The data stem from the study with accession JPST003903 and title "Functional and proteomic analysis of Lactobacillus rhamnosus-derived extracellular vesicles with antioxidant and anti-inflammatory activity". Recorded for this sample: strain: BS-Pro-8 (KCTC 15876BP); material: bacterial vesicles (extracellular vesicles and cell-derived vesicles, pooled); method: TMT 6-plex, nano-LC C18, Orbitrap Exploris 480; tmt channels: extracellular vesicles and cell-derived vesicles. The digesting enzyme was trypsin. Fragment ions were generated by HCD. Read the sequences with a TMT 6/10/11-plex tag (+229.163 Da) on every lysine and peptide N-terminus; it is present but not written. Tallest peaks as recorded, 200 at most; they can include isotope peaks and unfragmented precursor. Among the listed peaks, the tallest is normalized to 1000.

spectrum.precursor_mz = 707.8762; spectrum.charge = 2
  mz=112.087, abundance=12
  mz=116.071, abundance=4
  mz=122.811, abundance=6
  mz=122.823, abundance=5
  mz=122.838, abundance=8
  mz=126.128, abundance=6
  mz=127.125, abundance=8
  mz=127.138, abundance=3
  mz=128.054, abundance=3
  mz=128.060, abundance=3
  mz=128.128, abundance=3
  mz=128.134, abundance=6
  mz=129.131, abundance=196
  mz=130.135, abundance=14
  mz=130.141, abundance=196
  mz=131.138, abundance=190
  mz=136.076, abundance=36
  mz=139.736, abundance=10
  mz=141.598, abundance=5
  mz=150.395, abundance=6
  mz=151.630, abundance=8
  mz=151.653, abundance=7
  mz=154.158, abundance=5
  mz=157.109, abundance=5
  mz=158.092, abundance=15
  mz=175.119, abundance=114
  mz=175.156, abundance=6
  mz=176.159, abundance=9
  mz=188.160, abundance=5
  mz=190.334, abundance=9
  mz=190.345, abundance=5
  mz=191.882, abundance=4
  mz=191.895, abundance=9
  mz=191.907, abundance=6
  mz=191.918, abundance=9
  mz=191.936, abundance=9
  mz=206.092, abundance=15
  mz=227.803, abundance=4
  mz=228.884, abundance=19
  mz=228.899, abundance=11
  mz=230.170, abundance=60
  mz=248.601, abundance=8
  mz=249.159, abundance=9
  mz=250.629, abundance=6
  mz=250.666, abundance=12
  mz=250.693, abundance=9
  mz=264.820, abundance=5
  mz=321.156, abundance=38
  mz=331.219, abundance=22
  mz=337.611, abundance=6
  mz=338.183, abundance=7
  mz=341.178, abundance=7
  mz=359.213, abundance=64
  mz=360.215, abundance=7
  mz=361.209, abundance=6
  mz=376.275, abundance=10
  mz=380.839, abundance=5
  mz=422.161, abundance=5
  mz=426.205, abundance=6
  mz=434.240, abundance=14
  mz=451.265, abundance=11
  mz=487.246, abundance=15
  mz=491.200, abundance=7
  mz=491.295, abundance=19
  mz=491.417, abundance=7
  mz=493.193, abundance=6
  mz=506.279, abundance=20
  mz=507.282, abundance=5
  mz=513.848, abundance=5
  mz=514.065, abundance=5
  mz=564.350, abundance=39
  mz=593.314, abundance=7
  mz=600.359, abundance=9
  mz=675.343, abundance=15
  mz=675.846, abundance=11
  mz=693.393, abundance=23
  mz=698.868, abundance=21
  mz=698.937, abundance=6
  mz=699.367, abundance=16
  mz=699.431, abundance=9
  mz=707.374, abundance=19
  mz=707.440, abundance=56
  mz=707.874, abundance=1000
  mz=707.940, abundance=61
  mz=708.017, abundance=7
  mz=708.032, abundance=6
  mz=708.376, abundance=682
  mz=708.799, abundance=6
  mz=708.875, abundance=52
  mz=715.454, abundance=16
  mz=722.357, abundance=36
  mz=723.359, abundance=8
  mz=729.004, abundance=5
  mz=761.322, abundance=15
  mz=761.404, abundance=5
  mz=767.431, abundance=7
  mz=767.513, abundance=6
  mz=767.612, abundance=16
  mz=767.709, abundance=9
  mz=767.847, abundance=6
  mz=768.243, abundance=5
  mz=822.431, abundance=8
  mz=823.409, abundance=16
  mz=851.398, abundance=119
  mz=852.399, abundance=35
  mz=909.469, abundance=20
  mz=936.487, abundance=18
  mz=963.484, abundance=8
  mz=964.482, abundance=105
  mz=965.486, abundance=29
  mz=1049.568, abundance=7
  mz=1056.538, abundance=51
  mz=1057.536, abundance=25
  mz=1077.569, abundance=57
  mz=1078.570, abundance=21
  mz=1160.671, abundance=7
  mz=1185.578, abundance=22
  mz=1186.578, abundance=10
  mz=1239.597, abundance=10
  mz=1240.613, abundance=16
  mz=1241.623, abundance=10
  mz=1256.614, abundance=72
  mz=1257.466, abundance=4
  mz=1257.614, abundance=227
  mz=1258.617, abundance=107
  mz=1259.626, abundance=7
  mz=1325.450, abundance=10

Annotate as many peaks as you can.
175.119: y(1) +R
338.183: y(2) +Y
451.265: y(3) +L
564.350: y(4) +L
693.393: y(5) +E
822.431: y(6) +E
909.469: y(7) +S
1056.538: y(8) +F
359.213: b(1) +E
506.279: b(2) +F
593.314: b(3) +S
722.357: b(4) +E
851.398: b(5) +E
964.482: b(6) +L
1077.569: b(7) +L
157.109: y(1)-H2O
158.092: y(1)-NH3
321.156: y(2)-NH3
434.240: y(3)-NH3
331.219: a(1)
823.409: a(5)
936.487: a(6)
1049.568: a(7)
698.868: p-H2O++
707.874: p++
493.193: int FSEE
112.087: immonium R-NH3
136.076: immonium Y
230.170: cleaved tag
126.128: reporter
127.125: reporter
127.138: reporter
128.128: reporter
128.134: reporter
129.131: reporter
130.135: reporter
130.141: reporter
131.138: reporter
360.215: b(1) M+1
507.282: b(2) M+1
699.367: p-H2O++ M+1
723.359: b(4) M+1
852.399: b(5) M+1
965.486: b(6) M+1
1057.536: y(8) M+1
1078.570: b(7) M+1

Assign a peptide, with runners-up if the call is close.
EFSEELLYR
Conf.: firm
Other candidates: -